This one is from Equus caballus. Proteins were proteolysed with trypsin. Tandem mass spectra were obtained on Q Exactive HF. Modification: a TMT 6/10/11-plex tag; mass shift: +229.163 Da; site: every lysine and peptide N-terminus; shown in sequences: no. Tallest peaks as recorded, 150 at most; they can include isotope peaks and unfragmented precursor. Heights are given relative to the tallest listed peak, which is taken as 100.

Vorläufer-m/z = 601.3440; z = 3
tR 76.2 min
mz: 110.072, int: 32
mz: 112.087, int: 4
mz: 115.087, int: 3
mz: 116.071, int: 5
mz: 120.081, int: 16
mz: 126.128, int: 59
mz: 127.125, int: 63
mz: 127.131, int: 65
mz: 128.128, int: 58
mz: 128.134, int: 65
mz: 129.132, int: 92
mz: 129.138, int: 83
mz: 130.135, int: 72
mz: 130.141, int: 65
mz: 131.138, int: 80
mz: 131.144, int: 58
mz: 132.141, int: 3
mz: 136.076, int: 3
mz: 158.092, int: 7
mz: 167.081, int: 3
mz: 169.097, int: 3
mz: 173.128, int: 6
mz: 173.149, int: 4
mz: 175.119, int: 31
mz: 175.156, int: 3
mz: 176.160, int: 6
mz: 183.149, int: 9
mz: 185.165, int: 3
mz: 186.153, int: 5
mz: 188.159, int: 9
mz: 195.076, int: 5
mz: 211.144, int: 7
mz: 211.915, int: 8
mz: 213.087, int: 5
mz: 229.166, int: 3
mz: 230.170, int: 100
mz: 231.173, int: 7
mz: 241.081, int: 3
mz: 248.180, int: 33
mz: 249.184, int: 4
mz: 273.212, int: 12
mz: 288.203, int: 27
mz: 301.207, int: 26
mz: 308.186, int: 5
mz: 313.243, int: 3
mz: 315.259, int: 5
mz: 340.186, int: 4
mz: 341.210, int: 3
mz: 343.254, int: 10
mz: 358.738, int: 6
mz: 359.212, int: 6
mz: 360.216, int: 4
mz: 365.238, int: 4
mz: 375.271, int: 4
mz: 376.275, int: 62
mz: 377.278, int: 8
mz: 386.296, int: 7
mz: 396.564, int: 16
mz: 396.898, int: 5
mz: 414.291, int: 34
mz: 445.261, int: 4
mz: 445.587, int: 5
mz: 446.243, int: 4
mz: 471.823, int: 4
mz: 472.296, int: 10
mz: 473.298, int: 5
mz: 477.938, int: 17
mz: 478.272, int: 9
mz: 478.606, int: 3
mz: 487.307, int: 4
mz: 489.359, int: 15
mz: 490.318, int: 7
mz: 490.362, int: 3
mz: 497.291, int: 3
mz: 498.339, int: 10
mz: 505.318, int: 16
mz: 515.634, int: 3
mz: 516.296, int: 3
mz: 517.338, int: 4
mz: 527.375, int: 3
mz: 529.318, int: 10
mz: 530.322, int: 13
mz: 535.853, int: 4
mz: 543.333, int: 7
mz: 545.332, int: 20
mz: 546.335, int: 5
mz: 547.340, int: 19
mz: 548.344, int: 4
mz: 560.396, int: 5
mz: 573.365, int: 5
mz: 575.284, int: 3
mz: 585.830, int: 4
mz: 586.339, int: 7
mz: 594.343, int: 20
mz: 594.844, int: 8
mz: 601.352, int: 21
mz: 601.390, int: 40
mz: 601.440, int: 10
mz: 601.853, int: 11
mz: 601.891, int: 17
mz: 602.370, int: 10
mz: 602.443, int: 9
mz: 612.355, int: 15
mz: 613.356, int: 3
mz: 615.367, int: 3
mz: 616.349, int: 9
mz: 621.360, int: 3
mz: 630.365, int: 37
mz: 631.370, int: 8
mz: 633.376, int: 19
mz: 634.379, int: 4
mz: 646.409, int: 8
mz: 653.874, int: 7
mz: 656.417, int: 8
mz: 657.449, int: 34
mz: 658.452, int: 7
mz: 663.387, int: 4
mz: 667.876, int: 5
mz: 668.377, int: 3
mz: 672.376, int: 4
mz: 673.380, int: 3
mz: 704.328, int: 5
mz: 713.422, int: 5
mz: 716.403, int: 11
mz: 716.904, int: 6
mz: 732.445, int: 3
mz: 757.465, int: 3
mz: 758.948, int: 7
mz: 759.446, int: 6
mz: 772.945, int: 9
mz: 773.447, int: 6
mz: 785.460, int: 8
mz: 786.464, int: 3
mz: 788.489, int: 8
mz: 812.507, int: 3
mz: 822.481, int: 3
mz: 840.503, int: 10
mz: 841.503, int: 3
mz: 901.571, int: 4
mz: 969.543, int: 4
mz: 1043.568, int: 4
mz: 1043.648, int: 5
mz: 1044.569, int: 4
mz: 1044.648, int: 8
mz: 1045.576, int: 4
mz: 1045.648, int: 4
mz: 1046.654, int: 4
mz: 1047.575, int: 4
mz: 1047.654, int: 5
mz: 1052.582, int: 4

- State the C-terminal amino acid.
  Lysine (K)

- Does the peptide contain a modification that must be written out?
  No modification to report.

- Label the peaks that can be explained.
  * 126.128 = tag reporter
* 127.125 = tag reporter
* 127.131 = tag reporter
* 128.128 = tag reporter
* 128.134 = tag reporter
* 129.132 = tag reporter
* 129.138 = tag reporter
* 130.135 = tag reporter
* 130.141 = tag reporter
* 131.138 = tag reporter
* 131.144 = tag reporter
* 132.141 = tag reporter M+1
* 230.170 = tag ion
* 231.173 = tag ion M+1
* 308.186 = y3-H2O++
* 315.259 = a1
* 340.186 = internal PLE
* 343.254 = b1
* 376.275 = y1
* 377.278 = y1 M+1
* 472.296 = b2
* 473.298 = b2 M+1
* 487.307 = y2-H2O
* 505.318 = y2
* 529.318 = b3
* 601.352 = parent+++
* 602.370 = a4
* 612.355 = b4-H2O
* 613.356 = b4-H2O M+1
* 615.367 = y3-H2O
* 616.349 = y3-NH3
* 630.365 = b4
* 631.370 = b4 M+1
* 633.376 = y3
* 634.379 = y3 M+1
* 732.445 = y4
* 812.507 = a6
* 840.503 = b6
* 841.503 = b6 M+1
* 969.543 = b7
* 1052.582 = b8-H2O

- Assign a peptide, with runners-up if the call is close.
  IEGTPLETVQEK
Confidence in the match: 0.99
Likely also present: ALMPALK, 2+, precursor 601.39. Ions: b2 414.291, y2 489.359, b3 545.332, y3 560.396, y4 657.449, b5 713.422, y5 788.489, y6 901.571